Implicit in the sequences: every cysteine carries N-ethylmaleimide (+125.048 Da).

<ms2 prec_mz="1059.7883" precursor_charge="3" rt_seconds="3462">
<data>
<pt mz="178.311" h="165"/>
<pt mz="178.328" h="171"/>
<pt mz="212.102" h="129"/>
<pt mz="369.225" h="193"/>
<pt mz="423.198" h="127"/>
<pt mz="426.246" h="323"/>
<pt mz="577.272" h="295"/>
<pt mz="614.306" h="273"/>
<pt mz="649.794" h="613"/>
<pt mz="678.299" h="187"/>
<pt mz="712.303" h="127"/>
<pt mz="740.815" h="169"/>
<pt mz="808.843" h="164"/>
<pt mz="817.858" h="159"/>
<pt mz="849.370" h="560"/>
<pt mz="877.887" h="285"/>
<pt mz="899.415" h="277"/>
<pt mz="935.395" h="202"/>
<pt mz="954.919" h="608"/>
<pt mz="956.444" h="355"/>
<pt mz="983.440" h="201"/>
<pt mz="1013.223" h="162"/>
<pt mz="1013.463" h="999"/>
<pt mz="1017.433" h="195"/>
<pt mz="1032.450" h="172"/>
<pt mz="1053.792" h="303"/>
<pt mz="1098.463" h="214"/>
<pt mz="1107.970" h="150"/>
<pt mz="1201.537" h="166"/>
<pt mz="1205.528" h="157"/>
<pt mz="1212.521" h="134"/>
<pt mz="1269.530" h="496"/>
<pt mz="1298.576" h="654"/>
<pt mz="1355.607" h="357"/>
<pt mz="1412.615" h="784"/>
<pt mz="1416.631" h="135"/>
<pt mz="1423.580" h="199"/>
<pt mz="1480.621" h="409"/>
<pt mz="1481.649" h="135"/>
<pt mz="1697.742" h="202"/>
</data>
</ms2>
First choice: RSFGEGPGM[+15.9949]YGGGPGGPGMGGPGMGGPGMGMGPPR
Confidence in the match: 99%
Monoisotopic mass: 3176.3507 Da
Intensity explained: 91%
Bond coverage: 19 of 34
Organism: Rhodotorula toruloides
Measured neutral mass: 3176.343 Da
Residues whose order the peaks leave open: R1-E5, G6-M9, P14-G15, P17-G18, P27-M29, G30-M31, P33-R35
Peak labels:
- 369.225: y3
- 426.246: y4
- 614.306: y6
- 899.415: y9
- 956.444: y10
- 1013.463: y11
- 1201.537: y13
- 1298.576: y14
- 649.794: y14^2
- 1355.607: y15
- 678.299: y15^2
- 1412.615: y16
- 1697.742: y19
- 849.370: y19^2
- 877.887: y20^2
- 954.919: y22^2
- 983.440: y23^2
- 577.272: b5
- 935.395: b9
- 1098.463: b10
- 1212.521: b12
- 1269.530: b13
- 1423.580: b15
- 712.303: b15^2
- 1480.621: b16
- 740.815: b16^2
- 817.858: b18^2
- 1017.433: b23^2
- 1205.528: b13-CH4SO
- 1416.631: b16-CH4SO
- 808.843: b18-H2O^2
- 1053.792: p-H2O^3
- 212.102: int GPG

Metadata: Species listed for the study: Yarrowia lipolytica and Rhodotorula toruloides. Sample conditions: strain: IFO0880; material: cells; method: label-free data-dependent acquisition, Orbitrap Fusion Lumos. Cleavage enzyme: trypsin. The fragmentation method was HCD.